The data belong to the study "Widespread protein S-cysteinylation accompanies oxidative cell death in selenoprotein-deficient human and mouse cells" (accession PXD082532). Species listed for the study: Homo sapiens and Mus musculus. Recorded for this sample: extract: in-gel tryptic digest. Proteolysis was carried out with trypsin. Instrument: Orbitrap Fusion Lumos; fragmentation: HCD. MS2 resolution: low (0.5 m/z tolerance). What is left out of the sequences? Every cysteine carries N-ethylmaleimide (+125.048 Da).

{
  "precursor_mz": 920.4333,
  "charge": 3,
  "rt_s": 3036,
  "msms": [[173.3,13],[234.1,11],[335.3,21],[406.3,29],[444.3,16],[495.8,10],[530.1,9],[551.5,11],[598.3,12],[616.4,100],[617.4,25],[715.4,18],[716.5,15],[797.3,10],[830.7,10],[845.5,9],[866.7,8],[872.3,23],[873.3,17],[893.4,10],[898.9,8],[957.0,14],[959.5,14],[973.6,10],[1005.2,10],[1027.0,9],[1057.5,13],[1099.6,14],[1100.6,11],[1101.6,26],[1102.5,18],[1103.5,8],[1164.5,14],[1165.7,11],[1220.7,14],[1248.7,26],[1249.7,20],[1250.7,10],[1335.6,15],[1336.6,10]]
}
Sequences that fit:
  SLSRPTTETQFSNM(ox)GM(ox)EDVPLATSK (prob. 0.99)
Intensity explained: 59% | Bond coverage: 11 of 24 | Precursor neutral mass: 2758.278 Da | Residues the ladder does not order: S1-R4, P5-T9, N13-M16, E17-D18, P20-L21, S24-K25
Fragment assignments: 616.4 [y6], 406.3 [y4], 1101.6 [b10], 1248.7 [b11], 617.4 [y6 isotope], 335.3 [y3], 1249.7 [b11 isotope], 1102.5 [b10 isotope], 715.4 [y7], 444.3 [b4], 1335.6 [b12], 959.5 [y9], 1220.7 [a11], 598.3 [y6-H2O], 234.1 [y2], 551.5 [b10++], 973.6 [b9]